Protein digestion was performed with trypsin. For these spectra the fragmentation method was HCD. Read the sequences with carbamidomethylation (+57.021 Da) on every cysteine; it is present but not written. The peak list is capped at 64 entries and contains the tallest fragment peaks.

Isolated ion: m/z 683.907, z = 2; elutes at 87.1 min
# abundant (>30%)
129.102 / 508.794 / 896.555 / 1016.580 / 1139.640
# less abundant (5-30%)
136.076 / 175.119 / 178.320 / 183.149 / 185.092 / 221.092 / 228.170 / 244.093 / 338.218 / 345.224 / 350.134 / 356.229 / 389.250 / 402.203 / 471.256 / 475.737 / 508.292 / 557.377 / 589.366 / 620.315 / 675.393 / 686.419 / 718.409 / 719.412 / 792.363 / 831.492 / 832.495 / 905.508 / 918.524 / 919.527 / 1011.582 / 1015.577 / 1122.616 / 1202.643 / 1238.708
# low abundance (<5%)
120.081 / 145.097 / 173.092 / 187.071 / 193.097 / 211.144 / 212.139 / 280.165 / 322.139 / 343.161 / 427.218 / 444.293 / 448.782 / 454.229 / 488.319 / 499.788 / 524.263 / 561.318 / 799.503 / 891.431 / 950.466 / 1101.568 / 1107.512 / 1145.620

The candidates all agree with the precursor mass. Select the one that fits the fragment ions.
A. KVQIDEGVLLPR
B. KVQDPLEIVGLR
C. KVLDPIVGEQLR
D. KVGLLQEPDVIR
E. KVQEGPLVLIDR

B; KVQDPLEIVGLR. Matched b and y ion counts: 6 for A, 14 for B, 4 for C, 4 for D and 6 for E.

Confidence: 99%
Assigned peaks: [(175.119, "y1"), (345.224, "y3"), (444.293, "y4"), (557.377, "y5"), (686.419, "y6"), (799.503, "y7"), (896.555, "y8"), (448.782, "y8(2+)"), (1011.582, "y9"), (1139.640, "y10"), (1238.708, "y11"), (228.170, "b2"), (356.229, "b3"), (471.256, "b4"), (1122.616, "y10-17"), (561.318, "y10-18(2+)"), (211.144, "b2-17"), (338.218, "b3-18"), (454.229, "b4-17"), (905.508, "b8-18"), (675.393, "p-17(2+)"), (343.161, "int VQD")]